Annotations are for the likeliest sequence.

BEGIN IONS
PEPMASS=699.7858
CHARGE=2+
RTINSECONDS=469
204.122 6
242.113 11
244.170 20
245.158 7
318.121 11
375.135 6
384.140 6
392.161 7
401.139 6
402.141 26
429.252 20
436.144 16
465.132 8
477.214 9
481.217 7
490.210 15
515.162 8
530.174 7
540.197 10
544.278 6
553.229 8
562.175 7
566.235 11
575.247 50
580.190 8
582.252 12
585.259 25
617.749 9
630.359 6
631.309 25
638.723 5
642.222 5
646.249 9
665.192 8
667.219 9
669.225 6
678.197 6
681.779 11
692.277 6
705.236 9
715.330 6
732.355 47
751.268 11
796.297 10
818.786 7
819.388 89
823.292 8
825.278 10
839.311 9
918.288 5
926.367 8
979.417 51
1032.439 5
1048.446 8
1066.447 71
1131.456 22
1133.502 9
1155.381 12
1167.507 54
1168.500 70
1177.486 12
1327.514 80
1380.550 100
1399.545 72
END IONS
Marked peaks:
244.170 → y2
402.141 → b4-H2O
429.252 → y5
490.210 → y10++
544.278 → y6
562.175 → b5-H2O
575.247 → y12-H2O++
580.190 → b5
631.309 → y7
667.219 → b6
715.330 → y8-NH3
732.355 → y8
819.388 → y9
979.417 → y10
1048.446 → y11-H2O
1066.447 → y11
1167.507 → y12
1168.500 → y12 isotope
1327.514 → y13
Candidate: AC(cam)TSC(cam)STSDGGAPK
Estimated confidence: very high
PTMs: carbamidomethylation on C2 and carbamidomethylation on C5; Chemical formula: C52H87N17O24S2; Monoisotopic mass: 1397.5551 Da; Mass error: +1.4 ppm; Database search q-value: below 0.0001; Measured neutral mass: 1397.557 Da; Order taken from the database: G10-A12, P13-K14

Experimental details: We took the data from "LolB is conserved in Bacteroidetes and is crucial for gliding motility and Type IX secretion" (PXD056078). The sample was prepared from Flavobacterium johnsoniae. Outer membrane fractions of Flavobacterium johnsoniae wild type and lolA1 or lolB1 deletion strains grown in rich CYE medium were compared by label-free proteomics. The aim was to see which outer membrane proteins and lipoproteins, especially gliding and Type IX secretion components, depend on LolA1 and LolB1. Digested with trypsin. The spectra were recorded on timsTOF Pro.